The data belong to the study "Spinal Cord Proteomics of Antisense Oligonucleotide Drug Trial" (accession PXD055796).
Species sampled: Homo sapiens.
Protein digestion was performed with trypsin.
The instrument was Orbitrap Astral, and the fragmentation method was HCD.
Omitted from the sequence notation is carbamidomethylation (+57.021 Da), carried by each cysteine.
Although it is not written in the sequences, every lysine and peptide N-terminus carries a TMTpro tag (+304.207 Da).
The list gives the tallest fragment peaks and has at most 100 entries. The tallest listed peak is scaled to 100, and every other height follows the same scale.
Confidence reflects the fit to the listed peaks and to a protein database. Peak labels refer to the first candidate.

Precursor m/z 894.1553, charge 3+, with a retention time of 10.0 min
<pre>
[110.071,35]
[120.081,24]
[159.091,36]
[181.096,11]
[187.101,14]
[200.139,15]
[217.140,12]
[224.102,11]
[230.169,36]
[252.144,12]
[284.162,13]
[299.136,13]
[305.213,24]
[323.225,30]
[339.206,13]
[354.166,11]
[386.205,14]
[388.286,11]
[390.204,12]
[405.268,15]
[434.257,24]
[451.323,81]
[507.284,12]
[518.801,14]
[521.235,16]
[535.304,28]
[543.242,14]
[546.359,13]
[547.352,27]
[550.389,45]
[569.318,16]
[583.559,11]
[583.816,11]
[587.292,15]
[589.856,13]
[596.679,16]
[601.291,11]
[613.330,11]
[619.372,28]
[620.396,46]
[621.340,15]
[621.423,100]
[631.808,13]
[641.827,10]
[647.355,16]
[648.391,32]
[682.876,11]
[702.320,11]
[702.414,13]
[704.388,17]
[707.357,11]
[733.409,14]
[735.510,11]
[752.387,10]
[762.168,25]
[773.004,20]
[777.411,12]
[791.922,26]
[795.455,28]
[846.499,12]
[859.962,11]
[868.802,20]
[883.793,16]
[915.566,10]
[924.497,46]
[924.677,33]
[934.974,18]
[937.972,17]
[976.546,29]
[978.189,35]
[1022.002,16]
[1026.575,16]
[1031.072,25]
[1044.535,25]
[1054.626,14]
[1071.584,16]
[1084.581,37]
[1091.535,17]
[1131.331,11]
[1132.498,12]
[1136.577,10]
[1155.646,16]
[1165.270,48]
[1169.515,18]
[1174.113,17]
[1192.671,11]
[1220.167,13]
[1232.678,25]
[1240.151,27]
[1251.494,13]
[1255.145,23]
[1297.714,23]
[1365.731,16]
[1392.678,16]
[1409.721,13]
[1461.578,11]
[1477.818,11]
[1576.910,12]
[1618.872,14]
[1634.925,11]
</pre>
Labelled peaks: 451.323 y1 +K | 550.389 y2 +V | 621.423 y3 +A | 434.257 b1 +E | 535.304 b2 +T | 648.391 b3 +I | 795.455 b4 +F | 924.497 b5 +E | 934.974 y13-NH3²⁺ | 1392.678 b9-H2O | 1022.002 b14-NH3²⁺ | 620.396 a3 | 390.204 internal IFE | 110.071 H immonium | 120.081 F immonium | 305.213 cleaved tag
Assignment: ETIFELEDEVEQHRAVK
Est. probability: 0.95
Alternative assignments: none in contention
Chemical formula: C106[13C]14H192N26[15N]4O38
Calculated monoisotopic mass: 2679.4365 Da
Matched intensity: 29%
Bond coverage: 8 of 16
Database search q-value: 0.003
Source protein: Cytospin-A (SPECC1L, Q69YQ0)
Position in protein: 688-704
Organism: Homo sapiens
Neutral mass: 2679.444 Da